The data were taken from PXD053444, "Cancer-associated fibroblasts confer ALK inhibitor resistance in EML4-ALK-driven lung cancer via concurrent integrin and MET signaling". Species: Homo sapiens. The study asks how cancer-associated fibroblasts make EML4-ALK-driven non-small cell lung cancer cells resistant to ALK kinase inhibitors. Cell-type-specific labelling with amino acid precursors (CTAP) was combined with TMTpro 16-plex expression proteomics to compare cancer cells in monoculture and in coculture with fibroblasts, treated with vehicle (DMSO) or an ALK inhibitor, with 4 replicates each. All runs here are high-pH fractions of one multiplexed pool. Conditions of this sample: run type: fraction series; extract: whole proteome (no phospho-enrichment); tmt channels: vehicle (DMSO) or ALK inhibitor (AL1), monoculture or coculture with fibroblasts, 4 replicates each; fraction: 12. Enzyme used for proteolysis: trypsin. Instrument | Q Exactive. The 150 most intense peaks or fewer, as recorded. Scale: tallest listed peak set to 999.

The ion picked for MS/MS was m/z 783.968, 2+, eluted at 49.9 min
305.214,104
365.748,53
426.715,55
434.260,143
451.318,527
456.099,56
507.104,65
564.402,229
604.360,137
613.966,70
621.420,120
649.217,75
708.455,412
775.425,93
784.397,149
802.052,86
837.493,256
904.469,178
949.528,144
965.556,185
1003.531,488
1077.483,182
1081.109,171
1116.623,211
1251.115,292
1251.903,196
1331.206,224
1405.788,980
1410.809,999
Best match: [TMTpro]-EGLGNEVLK[TMTpro]
P(correct): 99%
Lower-ranked matches: none close
Modified residues: a TMTpro tag on the N-terminus and a TMTpro tag on K9; Molecular formula: C57[13C]14H121N13[15N]4O21; Explained intensity: 31%; Cleavages seen: 6 of 8; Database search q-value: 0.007; From protein: NBAS subunit of NRZ tethering complex (NBAS, A2RRP1); Location: 2214-2222
Assignments: y1 = 451.318, b7 = 1003.531, y2 = 564.402, b8 = 1116.623, b6 = 904.469, b1 = 434.260, b3 = 604.360, whole tag = 305.214, b5 = 775.425